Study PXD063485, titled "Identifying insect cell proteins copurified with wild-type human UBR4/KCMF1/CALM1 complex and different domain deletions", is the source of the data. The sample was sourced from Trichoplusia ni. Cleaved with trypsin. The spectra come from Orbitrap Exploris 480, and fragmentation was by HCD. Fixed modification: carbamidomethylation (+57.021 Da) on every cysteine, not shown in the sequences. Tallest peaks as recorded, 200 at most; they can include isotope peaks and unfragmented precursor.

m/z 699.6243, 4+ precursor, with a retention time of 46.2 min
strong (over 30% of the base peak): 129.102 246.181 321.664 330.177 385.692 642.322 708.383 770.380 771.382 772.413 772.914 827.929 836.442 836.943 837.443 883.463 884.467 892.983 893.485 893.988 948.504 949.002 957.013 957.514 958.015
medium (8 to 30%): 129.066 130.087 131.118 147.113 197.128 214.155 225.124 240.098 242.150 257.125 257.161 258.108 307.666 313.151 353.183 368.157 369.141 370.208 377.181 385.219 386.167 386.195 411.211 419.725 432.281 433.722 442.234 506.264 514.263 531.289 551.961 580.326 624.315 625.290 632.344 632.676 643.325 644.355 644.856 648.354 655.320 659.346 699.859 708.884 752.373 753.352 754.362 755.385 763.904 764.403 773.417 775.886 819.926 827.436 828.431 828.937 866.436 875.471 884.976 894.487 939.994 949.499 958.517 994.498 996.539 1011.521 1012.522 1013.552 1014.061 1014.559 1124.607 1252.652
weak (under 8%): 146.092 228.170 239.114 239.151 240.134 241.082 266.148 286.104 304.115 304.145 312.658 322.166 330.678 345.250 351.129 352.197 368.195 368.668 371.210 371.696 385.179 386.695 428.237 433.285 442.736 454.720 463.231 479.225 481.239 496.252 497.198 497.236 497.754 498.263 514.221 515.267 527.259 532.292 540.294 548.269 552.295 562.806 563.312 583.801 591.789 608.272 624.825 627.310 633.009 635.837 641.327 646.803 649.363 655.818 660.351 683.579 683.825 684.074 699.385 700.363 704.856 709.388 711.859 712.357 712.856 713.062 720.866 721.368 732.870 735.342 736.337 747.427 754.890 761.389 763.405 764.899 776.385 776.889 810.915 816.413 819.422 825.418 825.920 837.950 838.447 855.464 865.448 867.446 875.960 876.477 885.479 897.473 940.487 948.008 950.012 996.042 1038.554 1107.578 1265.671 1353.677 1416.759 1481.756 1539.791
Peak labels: 770.38 [b6], 893.49 [y15(2+) 13C], 892.98 [y15(2+)], 957.01 [y16(2+)], 957.51 [y16(2+) 13C], 836.44 [y14(2+)], 772.41 [y13(2+)], 836.94 [y14(2+) 13C], 949.00 [y16-NH3(2+) 13C], 893.99 [y15(2+) 13C2], 246.18 [y2], 642.32 [b5], 772.91 [y13(2+) 13C], 948.50 [y16-NH3(2+)], 883.46 [b7], 385.69 [b6(2+)], 321.66 [b5(2+)], 958.02 [y16(2+) 13C2], 827.93 [y14-NH3(2+)], 708.38 [y12(2+)], 884.47 [b7 13C], 771.38 [b6 13C], 129.10 [y1-H2O], 837.44 [y14(2+) 13C2], 242.15 [int QI], 147.11 [y1], 753.35 [b6-NH3], 828.43 [y14-NH3(2+) 13C], 514.26 [b4], 1011.52 [b8], 949.50 [y16-NH3(2+) 13C2], 708.88 [y12(2+) 13C], 648.35 [y6], 1013.55 [y17(2+)], 773.42 [y13(2+) 13C2], 240.10 [int QE-H2O], 958.52 [y16(2+) 13C3], 866.44 [b7-NH3], 432.28 [y4], 257.13 [int QQ], 385.22 [b3], 625.29 [b5-NH3], 1014.06 [y17(2+) 13C], 386.20 [b6(2+) 13C], 644.36 [y11(2+)], 130.09 [y1-NH3], 377.18 [b6-NH3(2+)], 764.40 [y13-NH3(2+) 13C], 580.33 [y10(2+)], 257.16 [b2], 506.26 [b8(2+)], 644.86 [y11(2+) 13C], 1014.56 [y17(2+) 13C2], 386.17 [int QQE], 828.94 [y14-NH3(2+) 13C2], 643.33 [b5 13C], 752.37 [b6-H2O], 763.90 [y13-NH3(2+)], 1012.52 [b8 13C], 370.21 [int QQI], 368.16 [int QQE-H2O], 994.50 [b8-NH3], 624.32 [b5-H2O], 214.16 [int QI-CO], 827.44 [y14-H2O(2+)], 313.15 [b5-NH3(2+)], 754.36 [b6-NH3 13C], 442.23 [b7(2+)], 258.11 [int QE], 433.72 [b7-NH3(2+)], 894.49 [y15(2+) 13C3], 1124.61 [b9], 867.45 [b7-NH3 13C], 747.43 [y7], 948.01 [y16-H2O(2+)], 763.41 [y13-H2O(2+)], 562.81 [b9(2+)], 837.95 [y14(2+) 13C3], 240.13 [b2-NH3], 563.31 [b9(2+) 13C], 515.27 [b4 13C], 239.15 [b2-H2O], 496.25 [b4-H2O], 497.75 [b8-NH3(2+)], 368.20 [b3-NH3], 345.25 [y3], 442.74 [b7(2+) 13C], 649.36 [y6 13C], 322.17 [b5(2+) 13C], 304.12 [int SES], 865.45 [b7-H2O], 433.29 [y4 13C], 709.39 [y12(2+) 13C2], 228.17 [y2-H2O], 1107.58 [b9-NH3], 371.21 [int QQI 13C], 386.70 [b6(2+) 13C2], 286.10 [int SES-H2O], 855.46 [a7], 754.89 [b12(2+)], 764.90 [y13-NH3(2+) 13C2], 635.84 [y11-NH3(2+)], 312.66 [b5-H2O(2+)], 497.24 [b4-NH3]
Best match: KQQEQQIQLQQQQQRQVSESVVK
Confidence: 0.99
Modified residues: none | Calculated monoisotopic mass: 2794.4686 Da | Precursor error: -0.2 ppm | Share of listed intensity explained: 77% | Backbone bonds with an ion: 18 of 22 | Precursor neutral mass: 2794.468 Da | Order not fixed by the main ion series: K1-Q2, Q14-Q16, S18-E19